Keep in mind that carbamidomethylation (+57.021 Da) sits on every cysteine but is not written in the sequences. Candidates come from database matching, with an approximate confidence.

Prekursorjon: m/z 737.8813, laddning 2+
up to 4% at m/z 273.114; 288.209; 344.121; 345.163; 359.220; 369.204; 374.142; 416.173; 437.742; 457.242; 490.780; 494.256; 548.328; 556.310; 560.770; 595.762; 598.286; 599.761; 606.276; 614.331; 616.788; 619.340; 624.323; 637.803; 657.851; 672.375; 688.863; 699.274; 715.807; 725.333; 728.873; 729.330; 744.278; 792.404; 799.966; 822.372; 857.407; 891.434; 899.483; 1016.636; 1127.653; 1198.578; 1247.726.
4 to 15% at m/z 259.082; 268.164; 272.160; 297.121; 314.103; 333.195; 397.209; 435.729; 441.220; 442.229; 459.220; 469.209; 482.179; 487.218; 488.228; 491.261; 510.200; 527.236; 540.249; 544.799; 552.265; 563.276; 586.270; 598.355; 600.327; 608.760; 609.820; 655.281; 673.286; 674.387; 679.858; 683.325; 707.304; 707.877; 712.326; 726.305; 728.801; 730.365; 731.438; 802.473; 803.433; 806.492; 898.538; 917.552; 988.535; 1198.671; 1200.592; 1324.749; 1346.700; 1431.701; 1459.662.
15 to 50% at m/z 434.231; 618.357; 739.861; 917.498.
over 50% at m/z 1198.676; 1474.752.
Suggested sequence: EM[+15.9949]PLADAIAITTGR
Confidence: very high, 99%
PTMs: oxidation on M2 | Theoretical neutral mass: 1473.7497 Da | Intensity explained: 44% | Backbone bonds with an ion: 8 of 13 | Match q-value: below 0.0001 | Protein match: Peptidase C39-like domain-containing protein (Amuc_0690, B2UPZ2) | Protein's organism: Akkermansia muciniphila
Identified fragments: 374.142 (b3) | 397.209 (int PLAD) | 434.231 (y4) | 469.209 (b4-H2O) | 487.218 (b4) | 494.256 (b5-CH4SO) | 540.249 (b5-H2O) | 618.357 (y6) | 655.281 (b6-H2O) | 673.286 (b6) | 726.305 (b7-H2O) | 728.873 (parent-H2O(2+)) | 731.438 (y7) | 802.473 (y8) | 857.407 (b8) | 899.483 (y9-H2O) | 917.498 (y9) | 988.535 (y10) | 1198.676 (y12) | 1474.752 (parent)

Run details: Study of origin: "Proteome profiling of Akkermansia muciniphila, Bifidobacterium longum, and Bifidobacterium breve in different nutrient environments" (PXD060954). Organism(s): Akkermansia muciniphila ATCC BAA-835. Recorded for this sample: strain: ATCC BAA-835; treatment: monoculture; medium: BHI base medium; material: cell pellet; time: 24 h. Protein cleavage by trypsin. Spectra from timsTOF Pro.